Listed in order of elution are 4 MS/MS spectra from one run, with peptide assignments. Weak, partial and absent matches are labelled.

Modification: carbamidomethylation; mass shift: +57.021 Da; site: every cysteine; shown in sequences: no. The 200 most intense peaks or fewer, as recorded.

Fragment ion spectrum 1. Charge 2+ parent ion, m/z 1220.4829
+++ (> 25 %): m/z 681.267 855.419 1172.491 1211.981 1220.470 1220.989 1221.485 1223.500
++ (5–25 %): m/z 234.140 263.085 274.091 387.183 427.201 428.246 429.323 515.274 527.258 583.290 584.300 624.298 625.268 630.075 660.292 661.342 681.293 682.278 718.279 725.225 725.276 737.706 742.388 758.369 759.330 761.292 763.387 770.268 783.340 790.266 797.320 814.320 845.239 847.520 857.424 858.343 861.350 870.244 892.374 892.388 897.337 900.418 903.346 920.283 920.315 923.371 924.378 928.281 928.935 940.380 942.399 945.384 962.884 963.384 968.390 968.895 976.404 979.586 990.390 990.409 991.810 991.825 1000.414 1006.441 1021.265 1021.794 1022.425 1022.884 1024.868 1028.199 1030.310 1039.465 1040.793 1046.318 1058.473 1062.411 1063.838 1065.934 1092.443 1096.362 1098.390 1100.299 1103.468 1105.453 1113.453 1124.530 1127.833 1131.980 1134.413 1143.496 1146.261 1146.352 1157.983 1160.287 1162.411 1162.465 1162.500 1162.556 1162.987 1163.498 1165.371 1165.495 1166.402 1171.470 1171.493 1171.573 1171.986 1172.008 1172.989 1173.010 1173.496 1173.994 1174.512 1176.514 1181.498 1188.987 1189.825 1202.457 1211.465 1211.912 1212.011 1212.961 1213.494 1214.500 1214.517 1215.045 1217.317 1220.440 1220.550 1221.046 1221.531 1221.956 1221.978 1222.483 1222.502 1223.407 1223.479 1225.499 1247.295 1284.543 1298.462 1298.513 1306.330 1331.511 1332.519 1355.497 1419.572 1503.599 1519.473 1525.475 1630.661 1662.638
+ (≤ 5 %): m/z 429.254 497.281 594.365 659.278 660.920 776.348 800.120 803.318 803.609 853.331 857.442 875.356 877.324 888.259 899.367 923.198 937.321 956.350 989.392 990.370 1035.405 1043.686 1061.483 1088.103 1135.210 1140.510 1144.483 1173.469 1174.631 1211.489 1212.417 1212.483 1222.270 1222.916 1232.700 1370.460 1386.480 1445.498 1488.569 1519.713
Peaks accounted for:
ion	m/z
y4	428.246
y5 +S	515.274
y7 +QD	758.369
y8 +P	855.419
y9 +S[+79.9663]	1022.425
b11	1331.511
y5-H2O	497.281
y10-NH3	1092.443
y11-H3PO4	1140.510
y13-NH3++	718.279
b15-NH3++	897.337
parent-H3PO4++	1171.493
parent-H2O++	1211.465
parent-NH3++	1211.981
parent-H3PO4++ isotope	1171.986
parent-H3PO4++ 2nd isotope	1172.491
parent-H3PO4++ 3rd isotope	1172.989
parent-NH3++ isotope	1212.483
Hits:
  EEVDEDRDVDESS[+79.9663]PQDSPPSK (0.40)
  EEVDEDRDVDES[+79.9663]SPQDSPPSK (0.20)
  none of these (0.40)

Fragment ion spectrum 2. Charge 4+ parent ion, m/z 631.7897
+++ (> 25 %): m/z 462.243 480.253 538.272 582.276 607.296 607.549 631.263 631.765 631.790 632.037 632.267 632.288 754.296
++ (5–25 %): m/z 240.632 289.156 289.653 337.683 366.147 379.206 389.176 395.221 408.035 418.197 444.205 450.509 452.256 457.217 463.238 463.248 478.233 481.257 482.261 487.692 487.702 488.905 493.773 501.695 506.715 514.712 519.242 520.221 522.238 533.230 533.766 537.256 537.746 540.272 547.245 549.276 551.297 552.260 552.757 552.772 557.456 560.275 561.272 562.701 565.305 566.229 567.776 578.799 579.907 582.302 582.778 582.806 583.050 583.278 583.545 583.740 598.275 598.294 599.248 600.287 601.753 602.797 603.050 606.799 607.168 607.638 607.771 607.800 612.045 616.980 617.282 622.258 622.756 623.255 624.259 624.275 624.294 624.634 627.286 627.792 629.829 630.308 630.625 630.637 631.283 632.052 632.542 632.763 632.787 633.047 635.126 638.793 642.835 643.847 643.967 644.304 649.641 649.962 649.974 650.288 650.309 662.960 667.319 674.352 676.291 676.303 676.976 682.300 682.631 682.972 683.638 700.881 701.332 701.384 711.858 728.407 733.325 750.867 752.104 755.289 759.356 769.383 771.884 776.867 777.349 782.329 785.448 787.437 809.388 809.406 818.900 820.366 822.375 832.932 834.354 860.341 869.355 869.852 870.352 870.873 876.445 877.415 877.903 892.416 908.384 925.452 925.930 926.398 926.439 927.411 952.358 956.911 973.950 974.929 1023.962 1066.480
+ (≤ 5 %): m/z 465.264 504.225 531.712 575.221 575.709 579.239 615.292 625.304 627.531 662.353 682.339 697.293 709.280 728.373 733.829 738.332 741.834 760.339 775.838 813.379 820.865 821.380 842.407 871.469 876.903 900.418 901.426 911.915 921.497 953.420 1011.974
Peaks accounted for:
ion	m/z
y4	538.272
y10+++	450.509
y12++ +TL	782.329
y14++ +SS	869.355
y14+++	579.907
y17+++ +PPL	682.300
y20+++ +LAT	777.349
b4	379.206
b5 +T	480.253
b5++	240.632
b6++ +P	289.156
b7 +P	674.352
b7++	337.683
b8 +L	787.437
b17+++	607.296
b18+++ +S[+79.9663]	662.960
b20+++ +PE	738.332
y12-H3PO4++	733.325
y14-H3PO4++	820.366
y14-H2O++	860.341
y15-H3PO4++	876.903
y17-H3PO4++	973.950
b5-H2O	462.243
b14-H3PO4++	700.881
b17-H2O++	901.426
a5	452.256
parent-H2O++++	627.286
parent-NH3++++	627.531
parent++++	631.790
internal PPLSS	482.261
b5-H2O isotope	463.248
b5 isotope	481.257
parent++++ isotope	632.037
parent++++ 2nd isotope	632.288
parent++++ 3rd isotope	632.542
y17+++ isotope	682.631
b14-H3PO4++ isotope	701.384
y12-H3PO4++ isotope	733.829
y14-H3PO4++ isotope	820.865
y14++ isotope	869.852
y14++ 2nd isotope	870.352
Hits:
  HGLATPPLSSTLRS[+79.9663]PSHS[+79.9663]PEHR (0.55)
  HGLATPPLSSTLRSPS[+79.9663]HS[+79.9663]PEHR (0.15)
  HGLATPPLSS[+79.9663]TLRSPSHS[+79.9663]PEHR (0.10)
  HGLATPPLSST[+79.9663]LRSPSHS[+79.9663]PEHR (0.10)
  none of these (0.10)

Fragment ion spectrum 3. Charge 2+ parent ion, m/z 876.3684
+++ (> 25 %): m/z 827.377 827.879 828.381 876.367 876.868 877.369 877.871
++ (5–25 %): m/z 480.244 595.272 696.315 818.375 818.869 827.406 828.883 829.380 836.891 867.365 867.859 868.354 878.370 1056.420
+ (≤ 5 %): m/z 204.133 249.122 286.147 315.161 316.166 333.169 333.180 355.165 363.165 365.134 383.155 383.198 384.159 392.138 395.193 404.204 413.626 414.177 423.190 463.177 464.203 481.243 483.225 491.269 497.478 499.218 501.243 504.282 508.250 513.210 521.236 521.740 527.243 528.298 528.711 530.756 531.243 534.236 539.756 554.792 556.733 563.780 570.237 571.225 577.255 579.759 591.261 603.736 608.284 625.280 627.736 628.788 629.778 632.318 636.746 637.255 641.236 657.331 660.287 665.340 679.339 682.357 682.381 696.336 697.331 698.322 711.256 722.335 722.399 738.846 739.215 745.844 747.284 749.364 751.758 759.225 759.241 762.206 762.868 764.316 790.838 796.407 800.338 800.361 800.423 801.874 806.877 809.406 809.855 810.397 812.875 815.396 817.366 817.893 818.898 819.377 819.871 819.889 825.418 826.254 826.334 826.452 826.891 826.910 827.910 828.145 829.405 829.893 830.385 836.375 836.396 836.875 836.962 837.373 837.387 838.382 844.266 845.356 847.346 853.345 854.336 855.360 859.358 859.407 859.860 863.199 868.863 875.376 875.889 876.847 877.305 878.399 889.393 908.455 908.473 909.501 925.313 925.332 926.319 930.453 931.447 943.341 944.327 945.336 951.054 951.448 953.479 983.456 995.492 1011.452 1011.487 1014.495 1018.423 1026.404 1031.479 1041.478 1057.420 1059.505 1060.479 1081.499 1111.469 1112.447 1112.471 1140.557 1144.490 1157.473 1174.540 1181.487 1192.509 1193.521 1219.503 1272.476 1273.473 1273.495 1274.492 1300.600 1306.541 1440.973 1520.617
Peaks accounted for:
ion	m/z
y2 +GK	204.133
y3 +E	333.180
y4 +F	480.244
y5 +D	595.272
y6 +T	696.315
y7 +L	809.406
y8 +V	908.455
y9 +S	995.492
b2 +RE	286.147
b7	844.266
b8 +V	943.341
b9 +L	1056.420
b9++	528.711
b10 +T	1157.473
b11 +D	1272.476
b11++	636.746
y3-H2O	315.161
y5-H2O	577.255
b3-H3PO4	355.165
b6-H2O	739.215
b7-H2O	826.254
b7-H2O++	413.626
b8-H3PO4	845.356
b8-H2O	925.313
b8-NH3	926.319
b10-H3PO4	1059.505
b10-H2O++	570.237
b11-H2O++	627.736
parent-H3PO4++	827.377
parent-H2O++	867.365
parent++	876.367
y3-H2O isotope	316.166
y4 isotope	481.243
parent-H3PO4++ isotope	827.879
parent-H3PO4++ 2nd isotope	828.381
parent-H3PO4++ 3rd isotope	828.883
parent-H2O++ isotope	867.859
parent-H2O++ 2nd isotope	868.354
parent-H2O++ 3rd isotope	868.863
parent++ isotope	876.868
parent++ 2nd isotope	877.369
parent++ 3rd isotope	877.871
b9 isotope	1057.420
b11 isotope	1273.473
Hits:
  RES[+79.9663]CGSSVLTDFEGK (0.70)
  RESCGS[+79.9663]SVLTDFEGK (0.25)

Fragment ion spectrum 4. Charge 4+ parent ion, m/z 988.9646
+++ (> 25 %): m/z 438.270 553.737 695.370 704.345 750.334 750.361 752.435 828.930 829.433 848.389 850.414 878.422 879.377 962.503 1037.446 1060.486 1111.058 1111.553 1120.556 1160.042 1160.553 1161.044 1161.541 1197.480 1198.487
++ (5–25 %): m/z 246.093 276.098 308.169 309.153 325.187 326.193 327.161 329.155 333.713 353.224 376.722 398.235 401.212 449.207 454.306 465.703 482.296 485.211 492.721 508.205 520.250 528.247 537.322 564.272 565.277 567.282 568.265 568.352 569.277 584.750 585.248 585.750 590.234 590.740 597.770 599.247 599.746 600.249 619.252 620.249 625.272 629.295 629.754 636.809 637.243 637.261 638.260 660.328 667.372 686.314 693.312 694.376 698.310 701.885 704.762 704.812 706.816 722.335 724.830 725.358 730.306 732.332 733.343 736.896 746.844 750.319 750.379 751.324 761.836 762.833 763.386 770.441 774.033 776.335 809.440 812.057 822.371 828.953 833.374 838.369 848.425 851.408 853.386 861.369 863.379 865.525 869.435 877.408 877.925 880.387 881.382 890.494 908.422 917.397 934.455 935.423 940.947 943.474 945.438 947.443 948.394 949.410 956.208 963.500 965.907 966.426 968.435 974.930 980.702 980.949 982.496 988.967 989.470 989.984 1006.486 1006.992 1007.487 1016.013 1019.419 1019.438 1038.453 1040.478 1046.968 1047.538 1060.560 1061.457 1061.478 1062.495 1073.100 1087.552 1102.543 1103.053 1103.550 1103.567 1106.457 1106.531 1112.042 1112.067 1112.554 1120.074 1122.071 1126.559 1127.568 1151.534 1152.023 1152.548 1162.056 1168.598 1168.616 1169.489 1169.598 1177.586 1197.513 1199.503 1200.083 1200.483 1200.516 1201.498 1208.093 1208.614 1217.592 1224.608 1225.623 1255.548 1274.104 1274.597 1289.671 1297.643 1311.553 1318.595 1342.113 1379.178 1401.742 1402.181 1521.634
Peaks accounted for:
ion	m/z
y6	763.386
y7 +S	850.414
y9 +YL	1126.559
y10++ +M	629.295
y12++ +AD	722.335
y20++	1160.042
b6	637.261
b7 +L	750.334
b8 +E	879.377
b9 +S	966.426
b10 +A	1037.446
b11 +C	1197.480
b11++	599.247
b14 +PLN	1521.634
y5-H3PO4	568.352
y7-H3PO4	752.435
y7-NH3	833.374
y7-H3PO4++	376.722
y8-H3PO4	865.525
y20-H3PO4++	1111.058
y20-NH3++	1151.534
y21-NH3++	1208.093
y22-H3PO4++	1224.608
b6-H2O	619.252
b7-H2O	732.332
b8-H2O	861.369
b9-H2O	948.394
b10-H2O	1019.438
b11-H2O++	590.234
b21-NH3++	1161.044
a11	1169.489
internal PLN	325.187
internal PLNL	438.270
internal PTDHL	564.272
internal PLQNN	567.282
internal PTDHLE	693.312
internal PLQNNH	704.345
internal PTDHL isotope	565.277
b11-H2O++ isotope	590.740
b11++ isotope	599.746
b11++ 2nd isotope	600.249
b6 isotope	638.260
b8 isotope	880.387
b10 isotope	1038.453
y20-H3PO4++ isotope	1111.553
y9 isotope	1127.568
y20++ isotope	1160.553
b21-NH3++ isotope	1161.541
b11 isotope	1198.487
Hits:
  EGPTDHLESACPLNLPLQNNHTAADMYLSPVRS[+79.9663]PK (0.85)
  none of these (0.15)
Modified residues: phosphorylation on S33; Chemical formula: C166H263N48O58PS2; Monoisotopic mass: 3951.8285 Da; Bonds covered: 13 of 34

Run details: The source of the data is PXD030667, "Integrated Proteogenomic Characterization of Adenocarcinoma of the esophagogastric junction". The specimen is from Homo sapiens. Cleaved with trypsin. The peptides were measured on autoflex.